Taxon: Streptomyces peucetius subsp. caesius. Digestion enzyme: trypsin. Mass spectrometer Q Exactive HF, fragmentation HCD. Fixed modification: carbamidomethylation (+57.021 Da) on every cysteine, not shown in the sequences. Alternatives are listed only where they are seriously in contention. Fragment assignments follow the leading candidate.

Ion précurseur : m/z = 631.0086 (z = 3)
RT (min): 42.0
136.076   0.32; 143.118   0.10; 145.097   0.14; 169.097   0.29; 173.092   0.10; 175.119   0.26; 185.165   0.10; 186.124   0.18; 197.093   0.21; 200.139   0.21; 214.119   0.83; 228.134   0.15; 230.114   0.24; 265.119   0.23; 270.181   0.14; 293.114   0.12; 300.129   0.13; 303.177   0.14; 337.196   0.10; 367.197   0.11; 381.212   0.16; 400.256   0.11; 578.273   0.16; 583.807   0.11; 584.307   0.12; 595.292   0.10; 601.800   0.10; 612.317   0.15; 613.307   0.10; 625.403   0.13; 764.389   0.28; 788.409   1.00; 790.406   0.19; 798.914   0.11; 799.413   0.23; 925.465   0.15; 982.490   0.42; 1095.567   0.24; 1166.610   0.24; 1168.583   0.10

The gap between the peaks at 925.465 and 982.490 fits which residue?
Spacing 57.025 -> glycine (G), residue mass 57.021.

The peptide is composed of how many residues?
20 residues long.

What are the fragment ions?
175.119 y1, 303.177 y3, 578.273 y6, 788.409 y8, 925.465 y9, 982.490 y10, 1095.567 y11, 1166.610 y12, 583.807 y12++, 214.119 b2, 612.317 b7, 197.093 b2-NH3, 186.124 a2, 300.129 internal NGGA, 584.307 y12++ isotope

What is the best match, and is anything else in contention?
#1 VNVNGGAIALGHPIGMSGAR, very high